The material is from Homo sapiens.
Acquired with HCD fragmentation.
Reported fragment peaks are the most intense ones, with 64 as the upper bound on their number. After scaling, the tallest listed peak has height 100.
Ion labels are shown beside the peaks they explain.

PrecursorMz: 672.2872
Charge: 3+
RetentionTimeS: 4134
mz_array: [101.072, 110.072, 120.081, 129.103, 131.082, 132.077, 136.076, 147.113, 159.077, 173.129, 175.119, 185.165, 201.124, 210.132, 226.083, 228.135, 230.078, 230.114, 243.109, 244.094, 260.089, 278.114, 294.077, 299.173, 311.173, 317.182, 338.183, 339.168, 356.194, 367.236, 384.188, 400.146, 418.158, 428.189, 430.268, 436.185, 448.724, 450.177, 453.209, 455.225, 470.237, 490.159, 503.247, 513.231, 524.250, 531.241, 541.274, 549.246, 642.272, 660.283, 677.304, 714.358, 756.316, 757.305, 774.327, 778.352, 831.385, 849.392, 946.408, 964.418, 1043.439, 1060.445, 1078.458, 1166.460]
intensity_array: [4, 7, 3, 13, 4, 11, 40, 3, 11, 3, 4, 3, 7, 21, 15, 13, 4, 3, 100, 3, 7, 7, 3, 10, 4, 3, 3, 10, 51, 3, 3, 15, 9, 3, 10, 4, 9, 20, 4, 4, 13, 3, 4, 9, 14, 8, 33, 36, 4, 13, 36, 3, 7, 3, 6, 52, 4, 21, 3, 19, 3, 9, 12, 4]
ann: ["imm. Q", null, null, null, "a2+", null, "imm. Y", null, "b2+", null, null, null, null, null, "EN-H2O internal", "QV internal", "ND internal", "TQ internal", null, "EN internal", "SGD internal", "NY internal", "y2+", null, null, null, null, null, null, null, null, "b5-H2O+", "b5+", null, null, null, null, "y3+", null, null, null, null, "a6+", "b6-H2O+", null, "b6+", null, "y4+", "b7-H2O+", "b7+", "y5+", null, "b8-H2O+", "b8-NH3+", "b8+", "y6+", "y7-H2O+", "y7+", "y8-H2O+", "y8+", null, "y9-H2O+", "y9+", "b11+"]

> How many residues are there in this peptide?
18 amino acid residues.

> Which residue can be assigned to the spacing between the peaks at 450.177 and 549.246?
The spacing comes out at 99.069. That corresponds to valine (V), residue mass 99.068.

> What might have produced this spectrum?
TGSGDIENYNDATQVRDC[+57.0215]
Conf.: confident

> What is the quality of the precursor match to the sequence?
Referenced to the computed m/z of 672.2851, the error is +3.2 ppm.

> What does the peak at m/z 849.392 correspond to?
Peak at m/z 849.392, assigned y7+: the last 7 residues (ATQVRDC), charge 1+.